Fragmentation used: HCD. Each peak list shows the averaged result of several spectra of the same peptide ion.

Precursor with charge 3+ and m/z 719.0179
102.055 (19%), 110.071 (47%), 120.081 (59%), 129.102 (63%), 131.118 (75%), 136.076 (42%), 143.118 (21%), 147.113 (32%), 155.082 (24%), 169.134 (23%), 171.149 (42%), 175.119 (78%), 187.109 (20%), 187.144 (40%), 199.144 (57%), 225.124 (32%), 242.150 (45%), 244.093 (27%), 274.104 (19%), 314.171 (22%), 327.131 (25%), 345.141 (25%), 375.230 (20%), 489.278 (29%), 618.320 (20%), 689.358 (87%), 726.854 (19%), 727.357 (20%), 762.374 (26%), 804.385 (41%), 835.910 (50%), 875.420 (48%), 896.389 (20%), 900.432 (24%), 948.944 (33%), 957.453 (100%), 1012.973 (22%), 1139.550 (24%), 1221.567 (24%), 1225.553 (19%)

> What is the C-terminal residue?
Arginine, R.

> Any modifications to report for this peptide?
Yes, it bears a sodium ion in place of a proton on E4.

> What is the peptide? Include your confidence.
LQNEFAGNISALADAENISR + a sodium ion in place of a proton (+21.982 Da) (site open) - 99%

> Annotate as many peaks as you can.
- imm(E), 102.055
- imm(F), 120.081
- y1, 175.119
- b2-NH3, 225.124
- b2, 242.150
- internal EN, 244.093
- y4, 489.278
- y5, 618.320
- y6, 689.358
- y7, 804.385
- y8, 875.420
- b8, 896.389
- y17(2+), 900.432
- y18-NH3(2+), 948.944
- y18(2+), 957.453
- y19-NH3(2+), 1012.973

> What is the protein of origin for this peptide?
Protein SopB (sopB, P62558), residues 171 to 190.

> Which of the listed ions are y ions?
y1, y4, y5, y6, y7, y8, y17 and y18.